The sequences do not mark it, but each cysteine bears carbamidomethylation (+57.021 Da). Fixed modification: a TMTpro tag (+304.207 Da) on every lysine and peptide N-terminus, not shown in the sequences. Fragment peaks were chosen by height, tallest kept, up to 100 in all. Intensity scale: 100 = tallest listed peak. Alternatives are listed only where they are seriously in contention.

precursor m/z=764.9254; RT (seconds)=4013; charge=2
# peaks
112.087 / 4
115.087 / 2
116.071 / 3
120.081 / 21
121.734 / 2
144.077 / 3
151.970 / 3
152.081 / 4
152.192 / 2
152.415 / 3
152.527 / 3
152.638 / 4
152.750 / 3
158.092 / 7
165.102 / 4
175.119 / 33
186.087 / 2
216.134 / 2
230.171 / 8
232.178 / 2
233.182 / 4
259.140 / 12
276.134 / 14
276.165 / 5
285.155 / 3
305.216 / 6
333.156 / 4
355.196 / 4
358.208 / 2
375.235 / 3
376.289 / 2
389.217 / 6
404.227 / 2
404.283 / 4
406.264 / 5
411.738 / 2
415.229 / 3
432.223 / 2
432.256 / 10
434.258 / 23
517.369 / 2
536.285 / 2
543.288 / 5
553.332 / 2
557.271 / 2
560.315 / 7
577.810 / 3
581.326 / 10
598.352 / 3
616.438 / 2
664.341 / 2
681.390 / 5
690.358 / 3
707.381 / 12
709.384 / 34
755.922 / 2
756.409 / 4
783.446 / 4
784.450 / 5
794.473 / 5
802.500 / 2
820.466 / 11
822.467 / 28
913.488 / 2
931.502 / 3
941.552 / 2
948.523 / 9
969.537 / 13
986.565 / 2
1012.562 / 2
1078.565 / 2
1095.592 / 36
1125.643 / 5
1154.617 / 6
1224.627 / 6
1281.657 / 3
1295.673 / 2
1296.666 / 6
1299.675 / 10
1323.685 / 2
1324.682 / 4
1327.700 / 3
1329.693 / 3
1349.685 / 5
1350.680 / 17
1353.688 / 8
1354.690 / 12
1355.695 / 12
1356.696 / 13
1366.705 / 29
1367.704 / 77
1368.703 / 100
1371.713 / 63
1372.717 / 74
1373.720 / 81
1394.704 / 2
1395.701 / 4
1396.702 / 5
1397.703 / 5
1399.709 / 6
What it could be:
1. EFQLFQGVTR (near certain, 99%)
Modifications: only the fixed ones | Mass error: -0.5 ppm | Backbone bonds with an ion: 9 of 9 | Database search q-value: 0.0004 | Order not fixed by the main ion series: none
Labelled peaks:
y1	175.119
y2	276.165
y3	375.235
y4	432.256
y5	560.315
y6	707.381
y7	820.466
y8	948.523
y9	1095.592
b1	434.258
b2	581.326
b3	709.384
b4	822.467
b5	969.537
b7	1154.617
y1-17	158.092
y2-17	259.140
y3-17	358.208
y4-17	415.229
y5-17	543.288
y6-17	690.358
y8-17	931.502
y9-17	1078.565
a1	406.264
a2	553.332
a3	681.390
a4	794.473
p-18^2	755.922
p-17^2	756.409
internal-QGV	285.155
internal-FQG	333.156
internal-FQL	389.217
internal-FQGV	432.223
internal-FQLF	536.285
immonium R-17	112.087
immonium F	120.081
whole tag	305.216

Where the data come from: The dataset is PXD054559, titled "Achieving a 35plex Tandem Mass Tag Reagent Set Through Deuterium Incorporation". This one is from Homo sapiens. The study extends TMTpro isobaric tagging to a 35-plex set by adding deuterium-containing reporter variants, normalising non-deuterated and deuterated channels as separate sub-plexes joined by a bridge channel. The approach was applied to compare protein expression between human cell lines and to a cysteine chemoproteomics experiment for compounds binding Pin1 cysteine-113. Recorded for this sample: material: cells. Digestion: trypsin. Fragmentation technique: HCD.